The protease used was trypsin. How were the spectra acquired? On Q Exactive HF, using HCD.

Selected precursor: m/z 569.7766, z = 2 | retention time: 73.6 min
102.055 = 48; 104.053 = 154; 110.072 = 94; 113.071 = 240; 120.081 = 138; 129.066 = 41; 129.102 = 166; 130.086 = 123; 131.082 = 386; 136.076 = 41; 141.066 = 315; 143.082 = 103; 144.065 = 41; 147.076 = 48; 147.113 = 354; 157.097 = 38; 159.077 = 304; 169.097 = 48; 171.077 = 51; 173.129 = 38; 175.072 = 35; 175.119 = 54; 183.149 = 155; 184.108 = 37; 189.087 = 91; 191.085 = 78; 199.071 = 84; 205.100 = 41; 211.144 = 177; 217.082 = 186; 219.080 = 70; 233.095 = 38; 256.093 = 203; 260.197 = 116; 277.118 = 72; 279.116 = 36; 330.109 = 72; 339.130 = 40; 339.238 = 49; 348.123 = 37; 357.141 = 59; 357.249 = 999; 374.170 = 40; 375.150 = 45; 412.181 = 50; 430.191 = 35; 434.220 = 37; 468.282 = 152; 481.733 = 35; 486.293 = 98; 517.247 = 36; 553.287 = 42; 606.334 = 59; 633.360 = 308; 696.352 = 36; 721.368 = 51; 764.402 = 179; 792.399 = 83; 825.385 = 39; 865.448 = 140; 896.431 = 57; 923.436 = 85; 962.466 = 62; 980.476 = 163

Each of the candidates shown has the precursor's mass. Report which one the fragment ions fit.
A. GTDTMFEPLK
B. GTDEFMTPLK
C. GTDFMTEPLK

Answer: A

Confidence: 99%
Peak assignments: {"y3": 357.25, "a2": 131.08, "y1": 147.11, "b2-H2O": 141.07, "y5": 633.36, "b2": 159.08, "b3-H2O": 256.09, "int. TD": 217.08, "y6": 764.40, "int. PL": 211.14, "y1-H2O": 129.10, "y8": 980.48, "int. PL-CO": 183.15, "imm. M": 104.05, "y4-H2O": 468.28, "y7": 865.45, "imm. F": 120.08, "y1-NH3": 130.09, "y2": 260.20, "y4": 486.29, "int. TD-CO": 189.09, "int. TD-H2O": 199.07, "int. DTM-H2O": 330.11, "int. FE": 277.12, "y8-H2O": 962.47, "b4-H2O": 357.14, "y3-H2O": 339.24, "imm. E": 102.06, "b4": 375.15, "int. TM-CO": 205.10, "int. FEP": 374.17, "int. TM": 233.10, "int. DTM": 348.12, "int. MF": 279.12, "y8-H2O++": 481.73}